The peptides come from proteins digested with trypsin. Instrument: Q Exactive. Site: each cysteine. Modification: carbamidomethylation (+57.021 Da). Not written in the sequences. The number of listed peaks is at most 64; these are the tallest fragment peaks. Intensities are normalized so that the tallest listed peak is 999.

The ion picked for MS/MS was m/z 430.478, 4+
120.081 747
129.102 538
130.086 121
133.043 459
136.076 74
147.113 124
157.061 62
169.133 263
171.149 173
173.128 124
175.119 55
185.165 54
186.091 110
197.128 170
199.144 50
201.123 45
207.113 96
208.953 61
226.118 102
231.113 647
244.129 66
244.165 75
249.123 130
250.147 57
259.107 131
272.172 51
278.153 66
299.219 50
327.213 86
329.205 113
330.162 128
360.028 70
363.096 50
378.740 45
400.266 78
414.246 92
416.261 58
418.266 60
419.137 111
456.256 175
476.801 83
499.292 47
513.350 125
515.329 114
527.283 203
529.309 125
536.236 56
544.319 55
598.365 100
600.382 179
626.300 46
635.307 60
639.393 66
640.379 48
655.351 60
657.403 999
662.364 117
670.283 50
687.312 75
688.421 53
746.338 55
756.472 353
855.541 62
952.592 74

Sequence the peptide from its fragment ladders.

Converting the precursor at m/z 430.478 (4+) to neutral mass gives 1717.883 Da.

The y series is read from the C-terminus and starts from water plus a proton (19.018):
y1 147.113: +128.095 = K
y2 244.165: +97.052 = P
y3 400.266: +156.101 = R
y4 513.350: +113.084 = L/I
y5 600.382: +87.032 = S
y6 657.403: +57.021 = G
y7 756.472: +99.069 = V
y8 855.541: +99.069 = V
y9 952.592: +97.051 = P
From the final y ion to the whole peptide (MH+): 766.30 = an unresolved gap

Together the steps give [766.30]PVVGSLRPK, with each open stretch written as its mass. L = Leu or Ile.

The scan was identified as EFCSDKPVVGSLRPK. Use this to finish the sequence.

EFC[Carbamidomethyl]SDK accounts for the 766.30 gap (calc. 766.296).
The whole peptide comes to 1717.882 Da, against 1717.883 measured.

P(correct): 99%
Fragment ions: immonium F at 120.081 | y1-H2O at 129.102 | y1-NH3 at 130.086 | immonium C(cam) at 133.043 | y1 at 147.113 | internal PV-CO at 169.133 | internal VV-CO at 171.149 | internal SL-CO at 173.128 | internal PV at 197.128 | internal VV at 199.144 | internal SL at 201.123 | internal DK at 244.129 | y2 at 244.165 | a2 at 249.123 | b2-H2O at 259.107 | y6++ at 329.205 | internal CSD at 363.096 | y7++ at 378.740 | y3 at 400.266 | internal GSLR at 414.246 | b3-H2O at 419.137 | y9++ at 476.801 | y4 at 513.350 | y11++ at 598.365 | y5 at 600.382 | y6-H2O at 639.393 | y6-NH3 at 640.379 | y6 at 657.403 | y7 at 756.472 | y8 at 855.541 | y9 at 952.592